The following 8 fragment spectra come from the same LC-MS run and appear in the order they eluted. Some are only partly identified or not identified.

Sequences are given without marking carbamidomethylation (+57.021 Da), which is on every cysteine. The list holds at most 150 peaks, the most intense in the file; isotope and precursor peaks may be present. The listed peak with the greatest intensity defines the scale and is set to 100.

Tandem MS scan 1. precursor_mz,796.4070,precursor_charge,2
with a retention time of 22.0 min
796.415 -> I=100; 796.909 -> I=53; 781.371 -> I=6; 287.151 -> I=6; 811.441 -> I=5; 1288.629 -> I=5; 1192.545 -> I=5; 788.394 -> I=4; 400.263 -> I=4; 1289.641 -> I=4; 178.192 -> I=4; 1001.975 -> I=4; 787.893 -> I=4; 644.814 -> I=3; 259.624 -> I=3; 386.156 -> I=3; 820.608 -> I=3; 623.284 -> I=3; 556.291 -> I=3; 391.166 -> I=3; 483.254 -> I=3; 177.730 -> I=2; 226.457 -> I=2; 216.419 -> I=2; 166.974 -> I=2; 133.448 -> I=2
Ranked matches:
1) FRPHQDANPEKPR	90%
Annotated peaks: 287.151 is b2-NH3, 400.263 is y3, 644.814 is y11++, 781.371 is b6, 787.893 is prec-NH3++, 788.394 is prec-NH3++ 13C, 811.441 is y7, 1192.545 is b10, 1288.629 is y11, 1289.641 is y11 13C

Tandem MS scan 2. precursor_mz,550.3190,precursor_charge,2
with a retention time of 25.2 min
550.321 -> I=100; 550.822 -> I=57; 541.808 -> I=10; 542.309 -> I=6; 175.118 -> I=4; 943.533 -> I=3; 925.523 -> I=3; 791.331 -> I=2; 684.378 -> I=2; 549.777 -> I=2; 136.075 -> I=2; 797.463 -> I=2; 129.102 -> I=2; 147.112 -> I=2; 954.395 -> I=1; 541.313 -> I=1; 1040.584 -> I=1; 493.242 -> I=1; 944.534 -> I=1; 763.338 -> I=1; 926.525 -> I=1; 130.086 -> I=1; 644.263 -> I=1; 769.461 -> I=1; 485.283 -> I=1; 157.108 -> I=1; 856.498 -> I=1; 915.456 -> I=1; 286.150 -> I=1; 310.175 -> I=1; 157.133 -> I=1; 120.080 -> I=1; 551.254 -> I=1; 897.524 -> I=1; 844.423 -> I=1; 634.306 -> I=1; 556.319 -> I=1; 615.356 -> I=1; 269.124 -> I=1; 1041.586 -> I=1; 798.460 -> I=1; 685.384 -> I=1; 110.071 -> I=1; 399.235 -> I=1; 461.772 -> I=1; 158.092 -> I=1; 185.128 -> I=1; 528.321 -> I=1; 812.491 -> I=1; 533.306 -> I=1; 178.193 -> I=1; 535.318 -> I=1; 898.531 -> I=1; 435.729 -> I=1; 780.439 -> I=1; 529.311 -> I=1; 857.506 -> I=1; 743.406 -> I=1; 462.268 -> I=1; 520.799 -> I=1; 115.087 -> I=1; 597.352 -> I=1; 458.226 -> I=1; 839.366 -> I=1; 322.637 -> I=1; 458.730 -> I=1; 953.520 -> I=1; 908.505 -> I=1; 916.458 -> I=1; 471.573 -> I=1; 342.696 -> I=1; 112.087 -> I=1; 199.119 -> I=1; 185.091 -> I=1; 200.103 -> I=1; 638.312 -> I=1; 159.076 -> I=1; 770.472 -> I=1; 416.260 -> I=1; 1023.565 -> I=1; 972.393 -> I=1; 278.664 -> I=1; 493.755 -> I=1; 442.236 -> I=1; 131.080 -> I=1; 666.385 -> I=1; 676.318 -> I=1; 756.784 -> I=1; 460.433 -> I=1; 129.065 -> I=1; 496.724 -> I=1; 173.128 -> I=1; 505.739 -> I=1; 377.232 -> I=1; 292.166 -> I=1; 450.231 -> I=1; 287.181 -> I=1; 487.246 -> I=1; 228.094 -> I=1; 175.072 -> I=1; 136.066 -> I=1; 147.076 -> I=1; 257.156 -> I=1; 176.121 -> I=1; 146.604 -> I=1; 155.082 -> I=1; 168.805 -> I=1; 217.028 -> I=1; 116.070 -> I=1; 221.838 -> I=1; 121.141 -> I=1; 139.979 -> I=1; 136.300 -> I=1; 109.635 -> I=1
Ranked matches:
1) RSLQAQLQR	99%
Annotated peaks: 112.087 is Imm-R-NH3, 157.108 is y1-H2O, 158.092 is y1-NH3, 175.118 is y1, 176.121 is y1 13C, 200.103 is int. QA, 278.664 is b5++, 286.150 is y2-NH3, 342.696 is b6++, 399.235 is b7++, 416.260 is y3, 485.283 is b4, 541.313 is prec-H2O++, 541.808 is prec-NH3++, 542.309 is prec-NH3++ 13C, 550.321 is prec++, 550.822 is prec++ 13C, 556.319 is b5, 615.356 is y5, 684.378 is b6, 685.384 is b6 13C, 780.439 is b7-NH3, 797.463 is b7, 798.460 is b7 13C, 856.498 is y7, 857.506 is y7 13C, 897.524 is a8, 898.531 is a8 13C, 925.523 is b8, 926.525 is b8 13C, 943.533 is y8, 944.534 is y8 13C

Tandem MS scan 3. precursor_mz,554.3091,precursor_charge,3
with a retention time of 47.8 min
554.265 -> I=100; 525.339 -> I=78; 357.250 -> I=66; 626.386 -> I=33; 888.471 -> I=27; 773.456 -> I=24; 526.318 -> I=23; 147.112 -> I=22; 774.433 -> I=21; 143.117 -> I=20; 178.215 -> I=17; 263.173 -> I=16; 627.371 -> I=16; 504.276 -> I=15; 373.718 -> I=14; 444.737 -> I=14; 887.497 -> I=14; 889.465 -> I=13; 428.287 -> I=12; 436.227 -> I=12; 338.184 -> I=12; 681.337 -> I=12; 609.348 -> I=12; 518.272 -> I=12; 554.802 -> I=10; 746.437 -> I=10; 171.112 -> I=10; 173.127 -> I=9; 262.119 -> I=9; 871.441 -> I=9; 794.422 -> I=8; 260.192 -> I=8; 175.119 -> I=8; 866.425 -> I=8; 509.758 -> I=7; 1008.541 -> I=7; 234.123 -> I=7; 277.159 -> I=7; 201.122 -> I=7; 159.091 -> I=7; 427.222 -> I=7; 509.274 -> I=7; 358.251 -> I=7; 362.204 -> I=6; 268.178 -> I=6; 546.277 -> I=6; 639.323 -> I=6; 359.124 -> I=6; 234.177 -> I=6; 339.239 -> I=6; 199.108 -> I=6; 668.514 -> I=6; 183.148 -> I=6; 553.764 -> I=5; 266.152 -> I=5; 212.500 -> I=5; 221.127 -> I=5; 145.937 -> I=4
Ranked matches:
1) KRPTGSFNFTPAPLK	99%
Annotated peaks: 147.112 is y1, 171.112 is int. PT-CO, 199.108 is int. PT, 234.123 is int. FN-CO, 262.119 is int. FN, 263.173 is y5++, 268.178 is b2-NH3, 339.239 is y3-H2O, 357.250 is y3, 358.251 is y3 13C, 428.287 is y4, 436.227 is b8-NH3++, 444.737 is b8++, 509.758 is b9-NH3++, 518.272 is b9++, 525.339 is y5, 609.348 is b6-H2O, 626.386 is y6, 773.456 is y7, 871.441 is b8-NH3, 887.497 is y8, 888.471 is b8

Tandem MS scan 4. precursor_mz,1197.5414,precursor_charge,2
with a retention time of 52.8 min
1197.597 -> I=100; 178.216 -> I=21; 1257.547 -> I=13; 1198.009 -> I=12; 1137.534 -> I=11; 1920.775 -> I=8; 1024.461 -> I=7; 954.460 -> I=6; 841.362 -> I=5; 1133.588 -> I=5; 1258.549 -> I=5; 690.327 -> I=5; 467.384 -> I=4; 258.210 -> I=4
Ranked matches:
1) LQNGDLDHMIPQHCSSELDGK	60%
Annotated peaks: 1024.461 is b9, 1137.534 is b10, 1257.547 is y11, 1258.549 is y11 13C

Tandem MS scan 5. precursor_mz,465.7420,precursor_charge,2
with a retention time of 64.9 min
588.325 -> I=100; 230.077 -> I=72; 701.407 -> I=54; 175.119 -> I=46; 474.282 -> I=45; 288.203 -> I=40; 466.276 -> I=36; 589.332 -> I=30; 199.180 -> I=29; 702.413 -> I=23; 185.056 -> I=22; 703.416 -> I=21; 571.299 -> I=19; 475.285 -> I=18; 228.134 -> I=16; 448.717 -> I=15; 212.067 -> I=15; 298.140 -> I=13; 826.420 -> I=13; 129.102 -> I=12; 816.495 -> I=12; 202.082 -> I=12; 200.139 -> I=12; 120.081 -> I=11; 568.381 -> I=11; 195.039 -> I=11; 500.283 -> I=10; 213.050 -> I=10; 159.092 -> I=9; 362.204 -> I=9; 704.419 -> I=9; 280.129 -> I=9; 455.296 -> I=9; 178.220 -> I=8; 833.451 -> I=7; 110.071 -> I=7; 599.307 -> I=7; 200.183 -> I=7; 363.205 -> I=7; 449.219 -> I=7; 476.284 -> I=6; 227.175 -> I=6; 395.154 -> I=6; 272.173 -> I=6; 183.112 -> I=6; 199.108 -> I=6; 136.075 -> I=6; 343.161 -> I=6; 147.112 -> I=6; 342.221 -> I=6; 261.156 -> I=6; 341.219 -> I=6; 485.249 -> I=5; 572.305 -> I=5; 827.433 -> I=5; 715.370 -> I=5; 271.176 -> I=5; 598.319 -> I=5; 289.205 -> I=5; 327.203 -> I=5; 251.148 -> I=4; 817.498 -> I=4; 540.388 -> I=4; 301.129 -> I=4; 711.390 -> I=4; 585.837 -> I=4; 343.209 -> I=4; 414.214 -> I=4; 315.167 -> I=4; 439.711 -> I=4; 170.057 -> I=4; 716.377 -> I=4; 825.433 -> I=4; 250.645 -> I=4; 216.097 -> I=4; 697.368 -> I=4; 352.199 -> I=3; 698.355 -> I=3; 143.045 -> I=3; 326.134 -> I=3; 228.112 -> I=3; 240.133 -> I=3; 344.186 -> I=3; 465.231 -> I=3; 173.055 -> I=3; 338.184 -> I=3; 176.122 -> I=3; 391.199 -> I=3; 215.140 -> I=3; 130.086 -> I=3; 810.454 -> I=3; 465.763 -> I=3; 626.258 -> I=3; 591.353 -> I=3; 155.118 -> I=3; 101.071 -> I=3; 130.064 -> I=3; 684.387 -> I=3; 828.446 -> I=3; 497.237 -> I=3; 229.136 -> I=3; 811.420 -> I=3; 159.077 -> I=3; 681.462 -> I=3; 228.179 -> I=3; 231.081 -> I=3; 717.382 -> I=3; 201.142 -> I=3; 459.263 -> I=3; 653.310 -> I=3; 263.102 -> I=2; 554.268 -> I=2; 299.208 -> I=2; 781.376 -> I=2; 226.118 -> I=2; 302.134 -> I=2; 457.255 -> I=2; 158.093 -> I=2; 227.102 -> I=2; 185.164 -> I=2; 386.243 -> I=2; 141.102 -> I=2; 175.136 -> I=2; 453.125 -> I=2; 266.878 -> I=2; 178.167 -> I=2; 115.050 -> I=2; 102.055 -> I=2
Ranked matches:
1) DNINWLR	99%
Annotated peaks: 158.093 is y1-NH3, 159.092 is Imm-W, 175.119 is y1, 176.122 is y1 13C, 200.139 is int. NI-CO, 201.142 is int. NI-CO 13C, 202.082 is a2, 212.067 is b2-H2O, 213.050 is b2-NH3, 228.134 is int. NI, 229.136 is int. NI 13C, 230.077 is b2, 231.081 is b2 13C, 271.176 is y2-NH3, 288.203 is y2, 289.205 is y2 13C, 301.129 is int. NW, 315.167 is a3, 326.134 is b3-NH3, 343.161 is b3, 414.214 is int. INW, 457.255 is y3-NH3, 474.282 is y3, 475.285 is y3 13C, 476.284 is y3 13C2, 571.299 is y4-NH3, 572.305 is y4-NH3 13C, 588.325 is y4, 589.332 is y4 13C, 626.258 is b5-NH3, 684.387 is y5-NH3, 701.407 is y5, 702.413 is y5 13C

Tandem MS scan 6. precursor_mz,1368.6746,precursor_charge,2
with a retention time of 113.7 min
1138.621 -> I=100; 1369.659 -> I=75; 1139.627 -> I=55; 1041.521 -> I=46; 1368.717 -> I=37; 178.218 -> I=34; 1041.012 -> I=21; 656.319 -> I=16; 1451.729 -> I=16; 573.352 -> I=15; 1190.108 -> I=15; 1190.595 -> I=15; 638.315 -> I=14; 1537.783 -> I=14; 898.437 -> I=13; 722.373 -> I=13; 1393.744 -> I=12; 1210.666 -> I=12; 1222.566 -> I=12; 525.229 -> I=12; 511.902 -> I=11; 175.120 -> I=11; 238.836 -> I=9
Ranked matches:
1) AGTEPSLPQGSSSSGPSAPPEEIWVLR	60%
Annotated peaks: 175.120 is y1, 525.229 is b6-H2O, 573.352 is y4, 638.315 is b7-H2O, 656.319 is b7, 1041.012 is y20++, 1041.521 is y20++ 13C, 1138.621 is y9, 1139.627 is y9 13C, 1393.744 is y12, 1537.783 is y14

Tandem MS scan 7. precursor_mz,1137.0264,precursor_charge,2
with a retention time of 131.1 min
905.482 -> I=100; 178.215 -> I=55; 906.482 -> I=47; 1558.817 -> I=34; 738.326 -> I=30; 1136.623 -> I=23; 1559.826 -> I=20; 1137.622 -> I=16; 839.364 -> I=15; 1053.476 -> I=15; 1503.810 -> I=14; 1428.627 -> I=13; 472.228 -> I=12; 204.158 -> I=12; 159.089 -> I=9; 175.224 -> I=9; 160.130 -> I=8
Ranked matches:
1) LTGMQNSLMMLVDTPDYSEK	60%
Annotated peaks: 738.326 is y6, 839.364 is y7, 1053.476 is y9, 1428.627 is y12

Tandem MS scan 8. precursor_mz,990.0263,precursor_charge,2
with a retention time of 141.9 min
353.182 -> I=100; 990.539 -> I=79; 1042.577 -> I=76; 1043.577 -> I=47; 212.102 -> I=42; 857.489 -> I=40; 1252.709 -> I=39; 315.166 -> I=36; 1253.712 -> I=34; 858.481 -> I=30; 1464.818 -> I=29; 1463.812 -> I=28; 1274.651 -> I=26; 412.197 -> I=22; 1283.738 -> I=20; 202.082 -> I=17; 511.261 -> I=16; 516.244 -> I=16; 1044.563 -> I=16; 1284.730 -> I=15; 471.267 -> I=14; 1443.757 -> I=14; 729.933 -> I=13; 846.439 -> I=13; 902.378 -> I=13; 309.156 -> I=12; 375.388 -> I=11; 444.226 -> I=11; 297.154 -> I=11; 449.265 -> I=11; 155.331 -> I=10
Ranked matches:
1) (pyro)-QLQYPNPLPVLSGAELEK	60%
Annotated peaks: 309.156 is int. PNP, 353.182 is b3, 516.244 is b4, 1042.577 is y10, 1043.577 is y10 13C, 1252.709 is y12, 1253.712 is y12 13C, 1443.757 is b14-H2O, 1463.812 is y14, 1464.818 is y14 13C

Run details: The sample under study is from Homo sapiens. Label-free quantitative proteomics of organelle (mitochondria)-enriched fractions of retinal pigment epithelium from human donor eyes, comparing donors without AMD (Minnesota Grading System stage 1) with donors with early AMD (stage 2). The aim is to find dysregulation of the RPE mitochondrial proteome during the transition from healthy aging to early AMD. Recorded for this sample: material: retinal pigment epithelium, organelle-enriched fraction; clinical group: no AMD (Minnesota Grading System stage 1). The protease used was trypsin. Measurements were performed with Orbitrap Fusion Lumos as the instrument.